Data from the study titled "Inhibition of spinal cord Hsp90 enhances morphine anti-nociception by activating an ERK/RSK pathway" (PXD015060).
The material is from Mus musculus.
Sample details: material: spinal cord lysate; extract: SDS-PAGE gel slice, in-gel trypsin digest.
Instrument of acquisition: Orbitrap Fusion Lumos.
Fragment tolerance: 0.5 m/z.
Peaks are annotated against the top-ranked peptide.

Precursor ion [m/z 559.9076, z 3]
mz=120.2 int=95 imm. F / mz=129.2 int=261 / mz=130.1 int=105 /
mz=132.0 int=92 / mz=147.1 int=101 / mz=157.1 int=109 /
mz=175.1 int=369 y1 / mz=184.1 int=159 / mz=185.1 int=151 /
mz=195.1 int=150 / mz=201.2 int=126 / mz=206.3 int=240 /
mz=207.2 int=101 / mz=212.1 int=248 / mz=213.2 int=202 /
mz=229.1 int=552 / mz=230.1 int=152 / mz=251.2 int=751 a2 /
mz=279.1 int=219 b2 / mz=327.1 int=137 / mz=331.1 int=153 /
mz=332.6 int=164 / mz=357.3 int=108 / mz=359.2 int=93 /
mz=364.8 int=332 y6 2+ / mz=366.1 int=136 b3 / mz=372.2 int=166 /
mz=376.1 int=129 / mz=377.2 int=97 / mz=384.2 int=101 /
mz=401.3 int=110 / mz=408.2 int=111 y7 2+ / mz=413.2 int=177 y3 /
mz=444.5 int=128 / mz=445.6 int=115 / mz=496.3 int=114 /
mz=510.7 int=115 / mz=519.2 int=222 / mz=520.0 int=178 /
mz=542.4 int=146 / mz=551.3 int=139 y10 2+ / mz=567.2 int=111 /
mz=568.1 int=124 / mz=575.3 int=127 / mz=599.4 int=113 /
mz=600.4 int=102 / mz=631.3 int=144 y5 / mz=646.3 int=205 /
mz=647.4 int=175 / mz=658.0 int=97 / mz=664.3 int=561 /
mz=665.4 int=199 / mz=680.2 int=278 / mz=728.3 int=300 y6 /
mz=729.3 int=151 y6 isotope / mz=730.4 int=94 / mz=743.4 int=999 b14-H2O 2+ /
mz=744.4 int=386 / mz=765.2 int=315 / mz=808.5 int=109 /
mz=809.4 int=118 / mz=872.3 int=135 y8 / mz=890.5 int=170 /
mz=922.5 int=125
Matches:
#1 MFSNPDNGSPAM[Oxidation]THR, very high
Calculated mass: 1676.7035 Da
Precursor error: -1.5 ppm
Bonds covered: 9 of 14
Taxon: Mus musculus